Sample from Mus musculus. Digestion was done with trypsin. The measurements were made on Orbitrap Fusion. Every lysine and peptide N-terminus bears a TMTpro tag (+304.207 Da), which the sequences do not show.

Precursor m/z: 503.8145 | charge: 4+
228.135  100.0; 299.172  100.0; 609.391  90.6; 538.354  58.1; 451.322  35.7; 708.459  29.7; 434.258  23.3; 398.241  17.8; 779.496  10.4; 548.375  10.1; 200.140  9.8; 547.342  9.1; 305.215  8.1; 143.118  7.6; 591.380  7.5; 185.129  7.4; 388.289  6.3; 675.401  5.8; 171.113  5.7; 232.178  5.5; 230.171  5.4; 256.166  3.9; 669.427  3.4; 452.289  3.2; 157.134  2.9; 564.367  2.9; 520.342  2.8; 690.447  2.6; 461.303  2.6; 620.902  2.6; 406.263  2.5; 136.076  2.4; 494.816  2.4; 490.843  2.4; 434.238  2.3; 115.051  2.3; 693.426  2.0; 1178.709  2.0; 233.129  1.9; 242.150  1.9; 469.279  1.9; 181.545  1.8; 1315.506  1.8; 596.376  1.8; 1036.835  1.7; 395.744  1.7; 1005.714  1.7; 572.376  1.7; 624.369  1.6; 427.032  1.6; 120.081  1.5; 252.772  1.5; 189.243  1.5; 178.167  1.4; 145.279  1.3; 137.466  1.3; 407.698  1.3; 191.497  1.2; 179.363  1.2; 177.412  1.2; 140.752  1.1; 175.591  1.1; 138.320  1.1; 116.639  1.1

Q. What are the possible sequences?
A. EIQPPYKPK
Certainty: 99%

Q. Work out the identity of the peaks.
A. {"451.32": "y1 +K", "548.38": "y2 +P", "490.84": "y3(2+) +K", "572.38": "y4(2+) +Y", "620.90": "y5(2+) +P", "669.43": "y6(2+) +P", "434.26": "b1 +E", "547.34": "b2 +I", "675.40": "b3 +Q", "406.26": "a1", "136.08": "Y immonium", "305.22": "whole tag"}

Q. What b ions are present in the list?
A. b1, b2 and b3.

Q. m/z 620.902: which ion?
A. The peak at m/z 620.902 is y5(2+): the last 5 residues (PYKPK), charge 2+.